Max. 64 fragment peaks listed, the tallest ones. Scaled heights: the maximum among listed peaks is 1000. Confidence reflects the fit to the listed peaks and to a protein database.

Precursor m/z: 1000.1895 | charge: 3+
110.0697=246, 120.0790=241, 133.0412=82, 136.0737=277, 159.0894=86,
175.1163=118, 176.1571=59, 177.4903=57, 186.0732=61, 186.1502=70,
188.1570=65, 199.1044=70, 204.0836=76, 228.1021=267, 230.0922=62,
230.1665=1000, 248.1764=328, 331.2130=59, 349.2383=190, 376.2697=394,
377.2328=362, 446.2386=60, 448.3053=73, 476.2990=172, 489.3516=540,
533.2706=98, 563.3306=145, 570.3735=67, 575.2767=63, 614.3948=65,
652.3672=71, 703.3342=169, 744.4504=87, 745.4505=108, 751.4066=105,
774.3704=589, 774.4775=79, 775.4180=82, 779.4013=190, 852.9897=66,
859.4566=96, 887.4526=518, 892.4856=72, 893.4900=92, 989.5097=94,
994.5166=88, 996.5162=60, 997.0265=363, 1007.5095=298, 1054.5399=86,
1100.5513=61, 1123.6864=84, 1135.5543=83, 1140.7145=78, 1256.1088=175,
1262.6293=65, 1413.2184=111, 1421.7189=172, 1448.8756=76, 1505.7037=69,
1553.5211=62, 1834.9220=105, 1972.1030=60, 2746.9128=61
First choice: [TMT6plex]-FVSSELDGAC[Carbamidomethyl]SEYLAPLRAVDLK[TMT6plex] (99%)
Modifications: a TMT 6/10/11-plex tag on the N-terminus, carbamidomethylation on C10 and a TMT 6/10/11-plex tag on K23
Molecular formula: C128[13C]8H218N30[15N]2O41S
Calculated monoisotopic mass: 2997.5887 Da
Bonds covered: 11 of 22
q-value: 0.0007
Protein: Atrial natriuretic peptide receptor 2 (Npr2, Q6VVW5)
Measured neutral mass: 2997.547 Da
Interpreted peaks: immonium F = 120.0790, immonium C(cam) = 133.0412, immonium Y = 136.0737, intact tag = 230.1665, a_1 = 349.2383, y_1 = 376.2697, b_1 = 377.2328, a_2 = 448.3053, b_2 = 476.2990, y_2 = 489.3516, b_3 = 563.3306, internal PLRAVD = 652.3672, y_11²⁺ = 744.4504, a_5 = 751.4066, y_5 = 774.4775, b_5 = 779.4013, b_6 = 892.4856, prec-NH3³⁺ = 994.5166, b_7 = 1007.5095, y_8-NH3 = 1123.6864, y_8 = 1140.7145

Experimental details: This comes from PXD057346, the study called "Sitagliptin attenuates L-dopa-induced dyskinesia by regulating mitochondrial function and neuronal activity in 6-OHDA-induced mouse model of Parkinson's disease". Origin (species): Mus musculus. Conditions of this sample: run type: fraction series; material: striatum; mixed conditions: vehicle + L-dopa and sitagliptin + L-dopa; fraction: fraction 09. The protease here was trypsin. Precursors were fragmented using HCD; instrument: Orbitrap Exploris 240.